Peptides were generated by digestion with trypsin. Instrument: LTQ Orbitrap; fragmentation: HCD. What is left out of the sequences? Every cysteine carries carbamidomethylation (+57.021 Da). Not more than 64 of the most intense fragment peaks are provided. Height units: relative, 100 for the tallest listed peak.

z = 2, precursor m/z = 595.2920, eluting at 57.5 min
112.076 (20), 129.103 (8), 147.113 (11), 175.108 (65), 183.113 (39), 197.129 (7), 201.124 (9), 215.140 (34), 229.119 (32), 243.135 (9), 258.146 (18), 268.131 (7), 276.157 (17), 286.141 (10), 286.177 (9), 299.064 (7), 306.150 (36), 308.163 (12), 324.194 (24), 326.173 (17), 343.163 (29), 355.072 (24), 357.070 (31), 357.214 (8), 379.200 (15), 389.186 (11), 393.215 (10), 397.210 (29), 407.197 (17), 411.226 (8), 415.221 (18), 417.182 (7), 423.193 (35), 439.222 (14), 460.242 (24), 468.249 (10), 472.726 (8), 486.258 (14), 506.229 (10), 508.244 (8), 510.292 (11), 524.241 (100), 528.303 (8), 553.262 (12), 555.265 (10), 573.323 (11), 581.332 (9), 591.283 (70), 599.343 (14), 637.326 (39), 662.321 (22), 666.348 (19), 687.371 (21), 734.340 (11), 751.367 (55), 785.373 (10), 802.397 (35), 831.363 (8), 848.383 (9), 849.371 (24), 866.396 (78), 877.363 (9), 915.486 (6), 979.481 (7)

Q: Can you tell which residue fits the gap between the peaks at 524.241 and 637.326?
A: Peak-to-peak difference 113.085; matches leucine or isoleucine (L/I), residue mass 113.084.

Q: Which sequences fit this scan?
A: [Gln->pyro-Glu]-QVLDNLTM[Oxidation]EK (confidence 99%)

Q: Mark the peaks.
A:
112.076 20 ?
129.103 8 y1-H2O
147.113 11 y1
175.108 65 ?
183.113 39 a2
197.129 7 ?
201.124 9 ?
215.140 34 ?
229.119 32 ?
243.135 9 ?
258.146 18 y2-H2O
268.131 7 ?
276.157 17 y2
286.141 10 ?
286.177 9 ?
299.064 7 ?
306.150 36 ?
308.163 12 ?
324.194 24 b3
326.173 17 ?
343.163 29 internal-LDN
355.072 24 ?
357.070 31 ?
357.214 8 ?
379.200 15 ?
389.186 11 ?
393.215 10 ?
397.210 29 ?
407.197 17 ?
411.226 8 a4
415.221 18 ?
417.182 7 ?
423.193 35 y3
439.222 14 b4
460.242 24 y4-CH4SO
468.249 10 ?
472.726 8 ?
486.258 14 ?
506.229 10 y4-H2O
508.244 8 ?
510.292 11 ?
524.241 100 y4
528.303 8 ?
553.262 12 b5
555.265 10 ?
573.323 11 y5-CH4SO
581.332 9 ?
591.283 70 ?
599.343 14 ?
637.326 39 y5
662.321 22 ?
666.348 19 b6
687.371 21 y6-CH4SO
734.340 11 y6-NH3
751.367 55 y6
785.373 10 ?
802.397 35 y7-CH4SO
831.363 8 ?
848.383 9 y7-H2O
849.371 24 y7-NH3
866.396 78 y7
877.363 9 ?
915.486 6 y8-CH4SO
979.481 7 y8

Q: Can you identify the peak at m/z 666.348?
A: Identity of m/z 666.348: b6 - the first 6 residues (QVLDNL), charge 1+.

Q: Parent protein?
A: Keratin, type I cytoskeletal 9 (KRT9, P35527), residues 262 to 271.

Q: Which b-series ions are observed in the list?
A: b3, b4, b5 and b6.